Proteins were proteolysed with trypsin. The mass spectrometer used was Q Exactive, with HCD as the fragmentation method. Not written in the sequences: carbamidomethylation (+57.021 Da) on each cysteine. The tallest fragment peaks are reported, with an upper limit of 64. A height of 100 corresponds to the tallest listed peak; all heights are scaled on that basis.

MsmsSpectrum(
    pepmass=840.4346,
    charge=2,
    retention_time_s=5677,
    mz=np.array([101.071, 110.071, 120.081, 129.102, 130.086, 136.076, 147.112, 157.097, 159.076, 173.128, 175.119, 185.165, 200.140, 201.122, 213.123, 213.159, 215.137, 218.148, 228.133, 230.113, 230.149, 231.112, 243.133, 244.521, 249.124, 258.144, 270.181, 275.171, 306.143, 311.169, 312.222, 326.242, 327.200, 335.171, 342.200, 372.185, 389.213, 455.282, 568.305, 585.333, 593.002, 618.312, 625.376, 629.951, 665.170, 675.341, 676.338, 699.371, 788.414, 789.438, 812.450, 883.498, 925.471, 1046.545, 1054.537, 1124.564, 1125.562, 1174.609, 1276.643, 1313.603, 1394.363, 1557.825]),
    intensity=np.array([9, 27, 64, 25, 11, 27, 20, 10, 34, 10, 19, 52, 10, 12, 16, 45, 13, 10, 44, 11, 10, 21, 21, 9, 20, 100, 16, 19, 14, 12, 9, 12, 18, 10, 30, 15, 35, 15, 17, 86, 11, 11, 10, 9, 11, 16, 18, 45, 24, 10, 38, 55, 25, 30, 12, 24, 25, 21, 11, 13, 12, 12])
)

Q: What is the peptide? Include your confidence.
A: TGVFTGAYAINPVNGAK
ID confidence: very high, 99%

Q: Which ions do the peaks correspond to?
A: 120.081 imm. F, 129.102 y1-H2O, 130.086 y1-NH3, 136.076 imm. Y, 147.112 y1, 157.097 internal GV, 159.076 b2, 200.140 y2-H2O, 201.122 y2-NH3, 218.148 y2, 228.133 internal IN, 230.113 internal TGA, 230.149 a3, 231.112 internal FT-H2O, 249.124 internal FT, 258.144 b3, 275.171 y3, 306.143 internal FTG, 311.169 internal NPV, 372.185 y4-NH3, 389.213 y4, 568.305 y6-NH3, 585.333 y6, 699.371 y7, 812.450 y8, 883.498 y9, 1046.545 y10, 1174.609 y12

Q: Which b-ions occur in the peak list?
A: b2 and b3.

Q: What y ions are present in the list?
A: y1, y2, y3, y4, y6, y7, y8, y9, y10 and y12.

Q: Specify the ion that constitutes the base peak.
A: The signal at m/z 258.144 is annotated b3: the first 3 residues (TGV), charge 1+.

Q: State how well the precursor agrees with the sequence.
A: The theoretical value, m/z 840.4412, yields a relative error of -7.9 ppm.